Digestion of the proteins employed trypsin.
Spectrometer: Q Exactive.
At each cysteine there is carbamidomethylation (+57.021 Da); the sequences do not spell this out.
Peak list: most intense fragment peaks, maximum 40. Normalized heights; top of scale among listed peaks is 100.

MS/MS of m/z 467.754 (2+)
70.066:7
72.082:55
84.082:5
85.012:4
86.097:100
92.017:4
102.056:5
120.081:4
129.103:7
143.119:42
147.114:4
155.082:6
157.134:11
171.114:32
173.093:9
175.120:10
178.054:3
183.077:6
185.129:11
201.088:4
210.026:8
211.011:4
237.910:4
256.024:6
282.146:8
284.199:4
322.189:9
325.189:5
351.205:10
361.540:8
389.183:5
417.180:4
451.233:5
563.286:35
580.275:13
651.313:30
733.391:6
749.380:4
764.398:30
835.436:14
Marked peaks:
y1: 175.120
y2: 322.189
y3: 451.233
y4: 580.275
y5: 651.313
y6: 764.398
y7: 835.436
b2: 171.114
b3: 284.199
a2: 143.119
AL-CO internal: 157.134
AE-CO internal: 173.093
AE-H2O internal: 183.077
AL internal: 185.129
AE internal: 201.088
V immonium: 72.082
L/I immonium: 86.097
E immonium: 102.056
F immonium: 120.081
Candidate: VALAEEFR
Estimated confidence: almost certain, 98%
Close rivals: n/a
Modifications: none
Monoisotopic mass: 933.4920 Da
Matched intensity: 73%
Backbone bonds with an ion: 7 of 7
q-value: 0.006
Neutral mass: 933.493 Da
Stretches of unproven order: none